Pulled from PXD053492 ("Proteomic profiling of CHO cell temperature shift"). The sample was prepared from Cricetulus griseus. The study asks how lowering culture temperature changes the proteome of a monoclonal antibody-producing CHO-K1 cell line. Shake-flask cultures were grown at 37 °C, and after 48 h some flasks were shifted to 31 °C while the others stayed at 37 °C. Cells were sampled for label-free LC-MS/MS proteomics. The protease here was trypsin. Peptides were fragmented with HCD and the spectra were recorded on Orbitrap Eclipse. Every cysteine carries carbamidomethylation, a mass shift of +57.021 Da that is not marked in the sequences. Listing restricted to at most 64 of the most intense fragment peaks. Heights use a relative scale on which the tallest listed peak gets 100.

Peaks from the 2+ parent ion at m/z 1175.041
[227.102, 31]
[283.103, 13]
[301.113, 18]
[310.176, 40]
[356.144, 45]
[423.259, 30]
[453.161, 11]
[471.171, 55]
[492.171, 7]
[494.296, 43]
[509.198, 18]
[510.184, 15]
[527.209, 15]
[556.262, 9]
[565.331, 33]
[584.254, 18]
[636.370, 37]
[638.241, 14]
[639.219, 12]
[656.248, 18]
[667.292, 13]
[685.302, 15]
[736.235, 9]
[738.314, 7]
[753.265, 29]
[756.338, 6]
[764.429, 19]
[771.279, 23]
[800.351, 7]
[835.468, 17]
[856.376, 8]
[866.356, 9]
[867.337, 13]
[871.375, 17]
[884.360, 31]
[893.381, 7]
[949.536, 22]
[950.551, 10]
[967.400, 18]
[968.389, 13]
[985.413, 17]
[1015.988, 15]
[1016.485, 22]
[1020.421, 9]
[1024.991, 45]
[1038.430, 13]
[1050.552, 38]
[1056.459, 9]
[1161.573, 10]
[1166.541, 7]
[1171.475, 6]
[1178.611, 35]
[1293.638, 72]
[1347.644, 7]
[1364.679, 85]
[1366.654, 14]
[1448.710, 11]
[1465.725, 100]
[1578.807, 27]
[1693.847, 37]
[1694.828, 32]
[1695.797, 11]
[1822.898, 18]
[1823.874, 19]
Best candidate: EGNPEEDLTADQTNAQAAALYK (high, 99%)
Mods: none
Bond coverage: 16 of 21
Order taken from the database: E1-N3, P4-E5, T13-N14, Y21-K22
Ion assignments: [(227.10, "PE internal"), (283.10, "b3-H2O"), (301.11, "b3"), (310.18, "y2"), (356.14, "PEE internal"), (423.26, "y3"), (471.17, "PEED internal"), (494.30, "y4"), (509.20, "b5-H2O"), (510.18, "b5-NH3"), (527.21, "b5"), (565.33, "y5"), (584.25, "PEEDL internal"), (636.37, "y6"), (638.24, "b6-H2O"), (639.22, "b6-NH3"), (656.25, "b6"), (685.30, "PEEDLT internal"), (753.27, "b7-H2O"), (764.43, "y7"), (771.28, "b7"), (835.47, "y8"), (866.36, "b8-H2O"), (867.34, "b8-NH3"), (884.36, "b8"), (967.40, "b9-H2O"), (968.39, "b9-NH3"), (985.41, "b9"), (1015.99, "y19-H2O^2"), (1016.49, "y19-NH3^2"), (1024.99, "y19^2"), (1038.43, "b10-H2O"), (1050.55, "y10"), (1166.54, "precursor-NH3^2"), (1171.48, "b11"), (1178.61, "y11"), (1293.64, "y12"), (1347.64, "y13-NH3"), (1364.68, "y13"), (1448.71, "y14-NH3"), (1465.73, "y14"), (1578.81, "y15"), (1693.85, "y16"), (1822.90, "y17")]